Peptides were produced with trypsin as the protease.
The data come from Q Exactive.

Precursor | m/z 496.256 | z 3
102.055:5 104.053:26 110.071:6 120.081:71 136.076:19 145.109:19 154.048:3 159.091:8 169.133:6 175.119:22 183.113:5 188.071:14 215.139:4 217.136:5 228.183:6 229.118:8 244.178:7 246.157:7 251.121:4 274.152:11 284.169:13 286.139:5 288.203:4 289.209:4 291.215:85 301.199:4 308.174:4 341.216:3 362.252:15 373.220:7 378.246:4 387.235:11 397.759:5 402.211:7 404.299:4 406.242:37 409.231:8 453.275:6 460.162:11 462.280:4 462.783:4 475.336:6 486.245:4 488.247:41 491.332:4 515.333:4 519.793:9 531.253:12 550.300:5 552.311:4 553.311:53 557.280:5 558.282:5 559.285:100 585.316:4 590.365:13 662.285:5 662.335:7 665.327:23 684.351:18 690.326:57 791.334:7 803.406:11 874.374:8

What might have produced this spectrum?
(itraq4)-VEDAMLMFDK(itraq4)
Estimated confidence: near certain, 99%
Competing matches: none found

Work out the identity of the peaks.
[(291.22, "y1"), (406.24, "y2"), (553.31, "y3"), (684.35, "y4"), (244.18, "b1"), (373.22, "b2"), (488.25, "b3"), (559.29, "b4"), (690.33, "b5"), (803.41, "b6"), (662.34, "a5"), (102.06, "E immonium"), (104.05, "M immonium"), (120.08, "F immonium"), (145.11, "cleaved tag")]

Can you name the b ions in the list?
b1, b2, b3, b4, b5 and b6.

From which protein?
RNA-binding protein Musashi homolog 2 (Msi2, Q920Q6), residues 136 to 145 (other genes whose proteins hold it: 1).

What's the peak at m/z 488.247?
m/z 488.247 corresponds to b3, i.e. the first 3 residues (VED), charge 1+.

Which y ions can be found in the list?
y1, y2, y3 and y4.